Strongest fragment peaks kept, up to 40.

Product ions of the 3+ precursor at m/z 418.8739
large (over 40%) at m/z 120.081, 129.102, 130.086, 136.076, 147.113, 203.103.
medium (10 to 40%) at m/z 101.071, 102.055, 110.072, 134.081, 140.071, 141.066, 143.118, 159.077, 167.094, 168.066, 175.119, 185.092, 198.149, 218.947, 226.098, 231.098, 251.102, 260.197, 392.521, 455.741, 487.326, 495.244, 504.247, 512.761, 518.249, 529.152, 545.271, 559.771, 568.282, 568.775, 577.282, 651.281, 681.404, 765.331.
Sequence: TENNDH[Carbamidomethyl]INLK
Match confidence: 90%
Modifications: carbamidomethylation on H6 | Chemical formula: C51H83N17O20 | Precursor mass error: -0.1 ppm | Cleavages seen: 7 of 9 | Protein match: Small ubiquitin-related modifier 2 (SUMO2, P61956) | Protein positions: 12-21 | Organism: Homo sapiens | Neutral mass: 1253.600 Da | Order not fixed by the main ion series: N4-D5, I7-N8
Peak identities:
ion	m/z
immonium E	102.055
immonium H	110.072
y1-H2O	129.102
y1-NH3	130.086
y1	147.113
a2	203.103
b2	231.098
y2	260.197
y7 2+	455.741
y4	487.326
y8-NH3 2+	504.247
y8 2+	512.761
y9-H2O 2+	568.282
y9-NH3 2+	568.775
y9 2+	577.282
y5	681.404

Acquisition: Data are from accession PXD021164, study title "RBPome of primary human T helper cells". Sample origin: Homo sapiens. Conditions of this sample: material: CD4+ T helper cells (TH0 culture); treatment: UV crosslinking; extract: oligo-dT RNA interactome capture eluate, RNase treated. The digest was prepared with trypsin. Precursors were fragmented using HCD; instrument: Q Exactive HF.